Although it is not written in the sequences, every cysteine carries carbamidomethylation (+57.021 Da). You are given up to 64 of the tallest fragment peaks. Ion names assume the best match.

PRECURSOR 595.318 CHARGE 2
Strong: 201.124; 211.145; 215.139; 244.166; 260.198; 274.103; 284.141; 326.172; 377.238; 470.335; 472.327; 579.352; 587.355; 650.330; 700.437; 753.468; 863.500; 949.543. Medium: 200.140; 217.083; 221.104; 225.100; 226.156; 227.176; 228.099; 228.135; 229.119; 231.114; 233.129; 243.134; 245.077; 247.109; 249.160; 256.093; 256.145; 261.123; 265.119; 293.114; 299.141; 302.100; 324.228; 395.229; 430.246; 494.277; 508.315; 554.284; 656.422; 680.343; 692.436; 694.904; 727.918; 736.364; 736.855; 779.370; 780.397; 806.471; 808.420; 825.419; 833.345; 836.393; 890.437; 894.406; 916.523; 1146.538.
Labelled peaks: 260.198: y2 +LK, 470.335: y4 +PI, 753.468: y6 +PW, 377.238: y6++, 274.103: b3 +SGE, 256.093: b3-H2O, 324.228: internal PIL, 494.277: internal PWPI
Rank 1: SGEYPWPILK
Confidence: firm
Modified residues: none; Chemical formula: C58H84N12O15; Monoisotopic mass: 1188.6179 Da; Matched intensity: 22%; Cleavages seen: 4 of 9; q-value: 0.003; Species: Galleria mellonella; Order not shown by the fragments: S1-E3, P5-W6, P7-I8, L9-K10

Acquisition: The sample was taken from Galleria mellonella. Sample details: material: saliva; time: larva; medium: beeswax. Enzymatic digestion was performed using trypsin. MS/MS acquired on Q Exactive HF.